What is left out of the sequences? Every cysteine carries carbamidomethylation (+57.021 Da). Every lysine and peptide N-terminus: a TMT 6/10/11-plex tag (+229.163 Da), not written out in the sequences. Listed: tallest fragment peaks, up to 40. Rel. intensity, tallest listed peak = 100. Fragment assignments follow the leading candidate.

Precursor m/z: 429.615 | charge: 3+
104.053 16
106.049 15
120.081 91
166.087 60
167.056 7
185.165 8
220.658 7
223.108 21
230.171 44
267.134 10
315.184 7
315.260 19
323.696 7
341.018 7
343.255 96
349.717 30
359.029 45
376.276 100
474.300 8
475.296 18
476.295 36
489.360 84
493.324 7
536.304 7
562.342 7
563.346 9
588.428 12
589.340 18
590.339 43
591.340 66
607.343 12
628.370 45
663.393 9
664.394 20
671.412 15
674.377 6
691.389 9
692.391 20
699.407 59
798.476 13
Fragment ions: 376.276: y1 +K, 489.360: y2 +I, 588.428: y3 +V, 343.255: b1 +L, 628.370: b4 +PMG, 699.407: b5 +A, 798.476: b6 +V, 315.260: a1, 671.412: a5, 104.053: immonium M, 230.171: intact tag
Leading candidate: LPMGAVIK
Match probability: 0.99
Mods: only the fixed ones; Theoretical neutral mass: 1285.8198 Da; Matched intensity: 45%; Bonds covered: 5 of 7; Source protein: Amine oxidase [flavin-containing] A (Maoa, P21396); Protein's organism: Rattus norvegicus; Measured neutral mass: 1285.823 Da; Order not shown by the fragments: P2-G4

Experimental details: Source species: Rattus norvegicus. Peptides were produced with trypsin as the protease. How were the spectra acquired? On Q Exactive HF, using HCD.